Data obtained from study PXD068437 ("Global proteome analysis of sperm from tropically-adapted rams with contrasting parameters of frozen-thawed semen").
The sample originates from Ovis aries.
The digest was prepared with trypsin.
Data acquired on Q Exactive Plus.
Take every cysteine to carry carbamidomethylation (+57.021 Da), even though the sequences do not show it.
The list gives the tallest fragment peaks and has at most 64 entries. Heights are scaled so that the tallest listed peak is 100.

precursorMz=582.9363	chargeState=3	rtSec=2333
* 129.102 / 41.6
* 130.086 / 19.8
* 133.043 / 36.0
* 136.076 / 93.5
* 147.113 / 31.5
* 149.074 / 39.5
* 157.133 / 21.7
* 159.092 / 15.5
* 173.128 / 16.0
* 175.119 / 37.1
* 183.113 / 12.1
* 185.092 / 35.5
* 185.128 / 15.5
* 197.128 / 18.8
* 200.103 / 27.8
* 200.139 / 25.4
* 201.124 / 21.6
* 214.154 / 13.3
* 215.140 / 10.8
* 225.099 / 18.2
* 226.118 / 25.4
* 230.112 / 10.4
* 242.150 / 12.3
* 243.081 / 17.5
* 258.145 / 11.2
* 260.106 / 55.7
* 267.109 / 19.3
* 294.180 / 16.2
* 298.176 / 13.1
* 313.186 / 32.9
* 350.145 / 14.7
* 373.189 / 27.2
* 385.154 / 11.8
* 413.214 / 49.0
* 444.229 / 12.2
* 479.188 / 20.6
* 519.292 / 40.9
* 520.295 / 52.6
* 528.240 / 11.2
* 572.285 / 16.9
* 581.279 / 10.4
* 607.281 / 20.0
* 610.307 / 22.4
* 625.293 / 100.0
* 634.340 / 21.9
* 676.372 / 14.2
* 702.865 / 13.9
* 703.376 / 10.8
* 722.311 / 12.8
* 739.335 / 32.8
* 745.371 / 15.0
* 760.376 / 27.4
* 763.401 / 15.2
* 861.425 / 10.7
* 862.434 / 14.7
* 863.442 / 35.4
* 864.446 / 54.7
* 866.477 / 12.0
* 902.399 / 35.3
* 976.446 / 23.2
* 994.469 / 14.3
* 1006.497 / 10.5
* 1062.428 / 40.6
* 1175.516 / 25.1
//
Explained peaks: {"147.113": "y1 +K", "413.214": "y3 +HE", "528.240": "y4 +D", "625.293": "y5 +P", "739.335": "y6 +N", "902.399": "y7 +Y", "1062.428": "y8 +C", "1175.516": "y9 +L", "260.106": "b2 +MQ", "373.189": "b3 +L", "444.229": "b4 +A", "572.285": "b5 +Q", "129.102": "y1-H2O", "130.086": "y1-NH3", "258.145": "y2-H2O", "607.281": "y5-H2O", "722.311": "y6-NH3", "243.081": "b2-NH3", "313.186": "int. QLA", "350.145": "int. PDH", "479.188": "int. PDHE", "133.043": "imm. C(cam)", "136.076": "imm. Y"}
Best match: MQLAQLCYNPDHEK (near certain, 99%)
Precursor mass error: +0.3 ppm
Explained intensity: 47%
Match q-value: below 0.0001
Order not shown by the fragments: M1-Q2, H12-E13